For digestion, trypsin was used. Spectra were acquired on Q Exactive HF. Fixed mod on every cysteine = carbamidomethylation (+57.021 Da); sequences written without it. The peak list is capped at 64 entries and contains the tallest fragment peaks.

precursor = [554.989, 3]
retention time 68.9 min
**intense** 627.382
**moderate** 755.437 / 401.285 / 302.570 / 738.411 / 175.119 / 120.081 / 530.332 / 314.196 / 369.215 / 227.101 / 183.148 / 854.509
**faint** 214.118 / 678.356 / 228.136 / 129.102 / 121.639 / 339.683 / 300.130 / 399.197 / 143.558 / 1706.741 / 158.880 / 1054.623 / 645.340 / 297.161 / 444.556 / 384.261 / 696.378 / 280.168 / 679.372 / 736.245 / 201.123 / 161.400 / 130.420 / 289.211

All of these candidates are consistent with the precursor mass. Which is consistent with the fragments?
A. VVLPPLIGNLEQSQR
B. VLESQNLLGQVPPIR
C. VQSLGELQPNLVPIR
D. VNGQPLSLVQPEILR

Option D, VNGQPLSLVQPEILR.

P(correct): 99%
Labelled peaks:
175.119: y_1
201.123: LS internal
214.118: b_2
227.101: PE internal
228.136: VQ internal
300.130: NGQ internal
314.196: y_5 2+
369.215: y_6-H2O 2+
384.261: y_3-NH3
399.197: b_4
401.285: y_3
530.332: y_4
627.382: y_5
678.356: b_7-H2O
696.378: b_7
738.411: y_6-NH3
755.437: y_6
854.509: y_7
1054.623: y_9